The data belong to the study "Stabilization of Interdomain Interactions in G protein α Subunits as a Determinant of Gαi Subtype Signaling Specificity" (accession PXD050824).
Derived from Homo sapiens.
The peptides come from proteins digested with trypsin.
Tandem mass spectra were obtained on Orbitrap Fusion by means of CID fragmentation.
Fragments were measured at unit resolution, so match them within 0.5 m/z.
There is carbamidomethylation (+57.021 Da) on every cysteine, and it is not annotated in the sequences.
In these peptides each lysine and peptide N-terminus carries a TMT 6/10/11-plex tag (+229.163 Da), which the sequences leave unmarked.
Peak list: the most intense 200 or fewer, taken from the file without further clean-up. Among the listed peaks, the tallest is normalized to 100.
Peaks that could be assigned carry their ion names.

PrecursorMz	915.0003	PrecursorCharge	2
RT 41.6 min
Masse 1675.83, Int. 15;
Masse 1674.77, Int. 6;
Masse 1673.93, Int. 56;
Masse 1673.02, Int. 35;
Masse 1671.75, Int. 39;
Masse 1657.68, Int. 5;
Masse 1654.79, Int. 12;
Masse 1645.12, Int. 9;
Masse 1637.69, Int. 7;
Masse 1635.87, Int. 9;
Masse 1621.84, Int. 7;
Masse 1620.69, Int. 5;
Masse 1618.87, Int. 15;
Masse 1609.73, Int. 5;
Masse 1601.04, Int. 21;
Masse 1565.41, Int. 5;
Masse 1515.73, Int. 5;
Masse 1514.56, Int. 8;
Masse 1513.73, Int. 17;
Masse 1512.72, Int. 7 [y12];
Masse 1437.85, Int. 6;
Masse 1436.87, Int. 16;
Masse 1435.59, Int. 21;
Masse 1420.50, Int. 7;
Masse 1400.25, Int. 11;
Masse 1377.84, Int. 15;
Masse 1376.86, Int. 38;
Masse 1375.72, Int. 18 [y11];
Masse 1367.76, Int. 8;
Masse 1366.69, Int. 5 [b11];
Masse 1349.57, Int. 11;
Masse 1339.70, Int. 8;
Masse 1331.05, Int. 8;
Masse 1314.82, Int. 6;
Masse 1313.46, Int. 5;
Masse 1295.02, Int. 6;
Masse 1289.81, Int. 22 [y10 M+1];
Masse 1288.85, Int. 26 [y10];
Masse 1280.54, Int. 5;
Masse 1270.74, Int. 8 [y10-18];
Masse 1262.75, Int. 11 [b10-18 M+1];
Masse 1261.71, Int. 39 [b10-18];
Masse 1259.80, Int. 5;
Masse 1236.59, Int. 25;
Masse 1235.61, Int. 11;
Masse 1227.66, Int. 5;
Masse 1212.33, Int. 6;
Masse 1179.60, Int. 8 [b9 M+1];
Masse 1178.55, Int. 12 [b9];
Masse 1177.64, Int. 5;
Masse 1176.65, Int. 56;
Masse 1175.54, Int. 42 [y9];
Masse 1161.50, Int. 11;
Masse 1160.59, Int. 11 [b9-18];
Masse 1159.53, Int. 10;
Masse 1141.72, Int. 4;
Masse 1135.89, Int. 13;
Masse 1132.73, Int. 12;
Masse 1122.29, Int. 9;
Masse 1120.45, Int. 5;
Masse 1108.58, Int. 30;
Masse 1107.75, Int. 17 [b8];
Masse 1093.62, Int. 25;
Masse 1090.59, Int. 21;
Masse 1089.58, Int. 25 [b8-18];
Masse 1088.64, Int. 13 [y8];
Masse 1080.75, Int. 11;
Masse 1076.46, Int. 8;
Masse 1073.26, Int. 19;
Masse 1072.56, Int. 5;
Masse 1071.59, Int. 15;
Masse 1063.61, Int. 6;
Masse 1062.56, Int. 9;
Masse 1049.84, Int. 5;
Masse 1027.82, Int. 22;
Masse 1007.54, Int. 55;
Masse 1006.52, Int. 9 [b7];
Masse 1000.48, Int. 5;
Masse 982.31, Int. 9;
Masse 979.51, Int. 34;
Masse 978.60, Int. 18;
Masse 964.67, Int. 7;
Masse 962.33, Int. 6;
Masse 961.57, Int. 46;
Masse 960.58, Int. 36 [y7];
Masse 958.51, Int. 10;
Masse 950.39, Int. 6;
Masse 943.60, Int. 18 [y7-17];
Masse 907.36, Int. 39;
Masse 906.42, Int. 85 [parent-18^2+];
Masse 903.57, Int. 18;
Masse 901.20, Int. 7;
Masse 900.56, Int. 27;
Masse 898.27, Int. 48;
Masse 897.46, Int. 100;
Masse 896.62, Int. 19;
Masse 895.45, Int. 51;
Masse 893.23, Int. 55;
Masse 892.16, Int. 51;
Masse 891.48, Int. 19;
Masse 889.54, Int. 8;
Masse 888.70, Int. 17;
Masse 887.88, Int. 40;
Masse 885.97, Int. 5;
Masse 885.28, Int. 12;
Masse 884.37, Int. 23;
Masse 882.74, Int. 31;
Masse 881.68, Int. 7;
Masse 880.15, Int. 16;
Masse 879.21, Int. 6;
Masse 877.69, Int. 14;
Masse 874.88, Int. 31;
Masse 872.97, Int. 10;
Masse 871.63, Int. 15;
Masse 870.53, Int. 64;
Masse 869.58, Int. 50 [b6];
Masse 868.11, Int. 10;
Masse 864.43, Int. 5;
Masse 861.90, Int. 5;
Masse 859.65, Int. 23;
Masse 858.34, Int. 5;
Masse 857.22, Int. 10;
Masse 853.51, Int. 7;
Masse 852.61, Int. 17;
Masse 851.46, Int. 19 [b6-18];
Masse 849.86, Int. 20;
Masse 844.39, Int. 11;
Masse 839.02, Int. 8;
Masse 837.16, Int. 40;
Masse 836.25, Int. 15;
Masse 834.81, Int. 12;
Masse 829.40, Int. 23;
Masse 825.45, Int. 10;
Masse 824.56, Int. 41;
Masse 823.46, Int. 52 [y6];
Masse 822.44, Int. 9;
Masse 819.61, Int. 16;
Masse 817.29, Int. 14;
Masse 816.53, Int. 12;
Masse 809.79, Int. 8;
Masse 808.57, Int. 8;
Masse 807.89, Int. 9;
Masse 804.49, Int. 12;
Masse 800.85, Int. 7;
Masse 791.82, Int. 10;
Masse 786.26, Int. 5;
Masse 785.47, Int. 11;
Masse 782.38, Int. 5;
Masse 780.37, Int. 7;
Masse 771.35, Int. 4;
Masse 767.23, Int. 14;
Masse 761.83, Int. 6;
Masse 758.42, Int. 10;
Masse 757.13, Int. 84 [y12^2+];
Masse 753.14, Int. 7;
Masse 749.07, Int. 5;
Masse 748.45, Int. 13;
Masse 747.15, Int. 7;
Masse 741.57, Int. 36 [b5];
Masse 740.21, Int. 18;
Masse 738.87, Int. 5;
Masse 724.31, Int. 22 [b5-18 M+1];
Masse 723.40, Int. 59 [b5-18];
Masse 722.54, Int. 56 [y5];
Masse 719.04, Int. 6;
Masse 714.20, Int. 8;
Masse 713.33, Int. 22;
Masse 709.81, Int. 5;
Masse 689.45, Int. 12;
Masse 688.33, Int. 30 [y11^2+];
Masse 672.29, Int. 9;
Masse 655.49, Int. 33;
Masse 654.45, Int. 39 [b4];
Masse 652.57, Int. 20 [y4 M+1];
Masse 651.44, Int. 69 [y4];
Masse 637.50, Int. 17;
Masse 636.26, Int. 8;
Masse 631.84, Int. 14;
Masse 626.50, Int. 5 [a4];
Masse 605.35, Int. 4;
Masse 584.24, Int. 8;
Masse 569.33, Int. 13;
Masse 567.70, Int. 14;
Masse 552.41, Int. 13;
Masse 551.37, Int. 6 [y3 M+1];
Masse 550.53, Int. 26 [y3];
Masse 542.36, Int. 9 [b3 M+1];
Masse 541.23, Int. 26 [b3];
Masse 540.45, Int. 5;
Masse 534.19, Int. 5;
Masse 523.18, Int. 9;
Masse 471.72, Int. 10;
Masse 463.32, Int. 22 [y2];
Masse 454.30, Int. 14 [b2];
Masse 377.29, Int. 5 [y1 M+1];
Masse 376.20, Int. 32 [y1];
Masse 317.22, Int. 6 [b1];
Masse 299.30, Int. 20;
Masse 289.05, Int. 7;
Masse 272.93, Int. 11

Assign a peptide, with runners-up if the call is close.
SHSLSQHTATSSK
How sure: 0.99